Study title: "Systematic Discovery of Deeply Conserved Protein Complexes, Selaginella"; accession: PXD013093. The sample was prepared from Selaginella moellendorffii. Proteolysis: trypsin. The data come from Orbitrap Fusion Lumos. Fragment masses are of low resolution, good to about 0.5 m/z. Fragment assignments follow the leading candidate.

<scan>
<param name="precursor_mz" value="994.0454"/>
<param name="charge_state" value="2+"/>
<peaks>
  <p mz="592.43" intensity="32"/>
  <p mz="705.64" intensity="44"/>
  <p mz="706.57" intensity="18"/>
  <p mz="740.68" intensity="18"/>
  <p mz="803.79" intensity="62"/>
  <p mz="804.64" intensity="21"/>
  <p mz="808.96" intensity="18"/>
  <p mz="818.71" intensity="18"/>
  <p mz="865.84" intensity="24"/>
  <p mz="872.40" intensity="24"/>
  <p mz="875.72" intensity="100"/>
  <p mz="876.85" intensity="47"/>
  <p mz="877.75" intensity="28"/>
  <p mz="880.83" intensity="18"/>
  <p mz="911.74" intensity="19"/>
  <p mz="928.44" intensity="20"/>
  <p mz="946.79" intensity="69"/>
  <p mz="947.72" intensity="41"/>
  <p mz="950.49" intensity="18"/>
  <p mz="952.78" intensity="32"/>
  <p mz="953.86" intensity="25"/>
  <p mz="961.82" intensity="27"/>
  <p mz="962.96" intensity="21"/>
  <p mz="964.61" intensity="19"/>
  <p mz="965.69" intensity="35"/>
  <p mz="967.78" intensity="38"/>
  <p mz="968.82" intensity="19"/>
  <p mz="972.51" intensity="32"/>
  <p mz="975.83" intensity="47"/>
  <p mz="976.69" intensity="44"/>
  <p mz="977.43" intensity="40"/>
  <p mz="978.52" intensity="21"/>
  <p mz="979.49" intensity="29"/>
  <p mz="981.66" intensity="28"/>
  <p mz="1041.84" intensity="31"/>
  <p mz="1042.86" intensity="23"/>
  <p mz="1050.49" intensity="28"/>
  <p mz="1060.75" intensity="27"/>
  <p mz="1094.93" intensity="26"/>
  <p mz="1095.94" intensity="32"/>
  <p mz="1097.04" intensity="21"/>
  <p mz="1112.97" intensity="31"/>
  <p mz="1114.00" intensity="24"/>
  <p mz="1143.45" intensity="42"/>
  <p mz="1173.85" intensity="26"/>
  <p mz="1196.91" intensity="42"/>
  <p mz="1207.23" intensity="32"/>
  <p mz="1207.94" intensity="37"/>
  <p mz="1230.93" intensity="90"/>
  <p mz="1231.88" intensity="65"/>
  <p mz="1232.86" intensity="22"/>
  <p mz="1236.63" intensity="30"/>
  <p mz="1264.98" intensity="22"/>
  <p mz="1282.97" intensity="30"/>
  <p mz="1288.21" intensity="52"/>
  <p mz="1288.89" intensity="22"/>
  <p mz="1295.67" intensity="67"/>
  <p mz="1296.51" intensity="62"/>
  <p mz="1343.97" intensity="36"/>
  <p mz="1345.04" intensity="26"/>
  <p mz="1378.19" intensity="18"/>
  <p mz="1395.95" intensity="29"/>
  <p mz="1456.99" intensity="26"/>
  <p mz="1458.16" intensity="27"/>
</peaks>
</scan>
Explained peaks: y5 at 592.43; y6 at 705.64; y6 isotope at 706.57; b7-NH3 at 740.68; y7 at 818.71; y8 at 875.72; y8 isotope at 876.85; b9-NH3 at 911.74; y9 at 946.79; y9 isotope at 947.72; b10 at 1041.84; b10 isotope at 1042.86; b11-H2O at 1094.93; b11 at 1112.97; b11 isotope at 1114.00; y11 at 1173.85; y12 at 1230.93; y12 isotope at 1231.88; b13-H2O at 1264.98; b13 at 1282.97; y13 at 1343.97; y13 isotope at 1345.04; b14 at 1395.95; y14 at 1456.99; y14 isotope at 1458.16
Sequences that fit:
1) TNTTILLGNIAGLLNDSTR [confident, 99%]
Formula: C84H147N25O30; Calculated monoisotopic mass: 1986.0746 Da; Precursor mass error: +0.8 ppm; Matched intensity: 43%; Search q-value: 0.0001; Observed mass: 1986.076 Da; Residues whose order the peaks leave open: T1-I5, N9-I10, N15-R19